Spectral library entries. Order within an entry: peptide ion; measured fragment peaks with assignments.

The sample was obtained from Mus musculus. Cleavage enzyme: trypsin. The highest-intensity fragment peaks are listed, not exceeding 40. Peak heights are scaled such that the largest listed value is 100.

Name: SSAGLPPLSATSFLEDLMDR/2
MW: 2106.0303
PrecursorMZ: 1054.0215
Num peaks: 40
120.081 5 Imm-F
129.102 4
136.075 4
159.091 3
175.119 12 y1
183.149 5 int. LP-CO
211.143 3 int. LP
228.097 3 b3-H2O
243.134 5 int. LE
285.120 7 b4-H2O
303.130 15 b4
308.196 6 int. LPP
380.191 3
388.218 11 a5
395.228 4 int. PPLS
398.202 4 b5-H2O
416.213 4 b5
534.270 10 y4
783.477 4
797.900 3 y14^2
798.387 5
837.414 3 y15-H2O^2
837.912 5 y15-NH3^2
846.418 47 y15^2
846.919 100
891.422 3 y7
954.571 5
1038.488 3 y8
1125.519 5 y9
1152.715 3
1226.566 6 y10
1297.601 4 y11
1298.579 4
1384.648 7 y12
1385.641 8 y12 iso1
1518.721 3
1594.785 6 y14
1595.777 11 y14 iso1
1691.834 16 y15
1692.833 30 y15 iso1
Confidence: high, 99%

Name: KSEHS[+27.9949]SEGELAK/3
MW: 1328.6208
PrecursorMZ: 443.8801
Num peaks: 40
102.055 19 Imm-E
110.072 69 Imm-H
115.087 17
129.102 100 y1-H2O
130.086 63 y1-NH3
136.075 14
143.081 12
143.118 18
147.113 74 y1
187.070 10 int. EG
209.103 11
218.150 45 y2
219.111 37
227.624 20
233.108 36 b4-NH3^2
241.621 23 b4^2
267.617 13
300.155 11 int. GEL
311.134 10
331.233 21 y3
354.139 14 int. SEH
395.206 18
413.651 27
438.207 31 prec-NH3^3
491.689 21 b9-NH3^2
493.231 40 y9^2
500.209 17 b9^2
517.299 36 y5
601.270 50 y11^2
646.337 17 y6
678.290 14
717.388 25
733.370 19 y7
841.345 10
848.396 21 y8
853.316 9
871.305 13
978.407 11
982.377 16 b9-NH3
999.405 18 b9
Confidence: fairly high, 85%
Other candidates: KSEHSS[+27.9949]EGELAK - very low, 5%